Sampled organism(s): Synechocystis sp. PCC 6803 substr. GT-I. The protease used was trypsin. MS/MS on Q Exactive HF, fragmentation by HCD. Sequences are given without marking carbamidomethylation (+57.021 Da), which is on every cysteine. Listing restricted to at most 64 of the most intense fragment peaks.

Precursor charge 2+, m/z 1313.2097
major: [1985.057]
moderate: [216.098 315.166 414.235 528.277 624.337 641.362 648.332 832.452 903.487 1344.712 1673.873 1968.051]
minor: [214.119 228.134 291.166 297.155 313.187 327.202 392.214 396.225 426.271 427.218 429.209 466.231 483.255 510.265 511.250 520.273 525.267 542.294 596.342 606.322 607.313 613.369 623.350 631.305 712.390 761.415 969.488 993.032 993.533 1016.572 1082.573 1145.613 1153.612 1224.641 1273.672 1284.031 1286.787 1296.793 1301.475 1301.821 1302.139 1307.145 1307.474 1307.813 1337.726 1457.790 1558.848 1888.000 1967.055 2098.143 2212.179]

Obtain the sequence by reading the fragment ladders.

The precursor's neutral mass is 2624.405 Da, given m/z 1313.2097 and charge 2+.

From the C-terminus, the y series, with water plus one proton (19.018) as its origin:
y(n) 291.166: +272.148 = an unread stretch
y(n) 392.214: +101.048 = T
y(n) 520.273: +128.059 = Q
y(n) 648.332: +128.059 = Q
y(n) 761.415: +113.083 = L/I
y(n) 832.452: +71.037 = A
y(n) 903.487: +71.035 = A
y(n) 1016.572: +113.085 = L/I
y(n) 1145.613: +129.041 = E
y(n) 1273.672: +128.059 = Q
y(n) 1344.712: +71.040 = A
y(n) 1457.790: +113.078 = L/I
y(n) 1558.848: +101.058 = T
y(n) 1673.873: +115.025 = D
y(n) 1888.000: +214.127 = a gap that could be L/I + T
y(n) 1985.057: +97.057 = P
y(n) 2098.143: +113.086 = L/I
y(n) 2212.179: +114.036 = N
Final y -> MH+: 413.23 = an unread stretch

b series, N-terminal residue first, counted from a proton (1.007):
b2 216.098: +215.091 = a gap that could be N + T, or Q + S
b3 315.166: +99.068 = V
b4 414.235: +99.069 = V
b5 528.277: +114.042 = N
b6 641.362: +113.085 = L/I

From these steps alone: [215.091 Da]VVNLP[214.127 Da]DTLAQELAALQQT[272.148 Da]. Leu and Ile weigh the same, so both are written L.

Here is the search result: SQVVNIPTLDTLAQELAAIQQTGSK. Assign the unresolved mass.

215.091 Da is SQ, whose residues add up to 215.091.
214.127 Da is TL, whose residues add up to 214.132.
272.148 Da is GSK, whose residues add up to 272.148.
Total: 2624.402 Da calculated, 2624.405 Da from the precursor.

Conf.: very strong, 99%
Fragment assignments: {"214.119": "internal VN", "216.098": "b2", "228.134": "internal QV", "291.166": "y3", "297.155": "b3-H2O", "313.187": "internal VVN", "315.166": "b3", "327.202": "internal QVV", "392.214": "y4", "396.225": "b4-H2O", "414.235": "b4", "426.271": "internal VVNI", "427.218": "internal PTLD", "510.265": "b5-H2O", "511.250": "b5-NH3", "520.273": "y5", "528.277": "b5", "613.369": "a6", "623.350": "b6-H2O", "624.337": "b6-NH3", "631.305": "y6-NH3", "641.362": "b6", "648.332": "y6", "761.415": "y7", "832.452": "y8", "903.487": "y9", "993.032": "y19^2", "993.533": "y19^2 13C", "1016.572": "y10", "1145.613": "y11", "1273.672": "y12", "1344.712": "y13", "1457.790": "y14", "1558.848": "y15", "1673.873": "y16", "1888.000": "y18", "1967.055": "y19-H2O", "1968.051": "y19-H2O 13C", "1985.057": "y19", "2098.143": "y20", "2212.179": "y21"}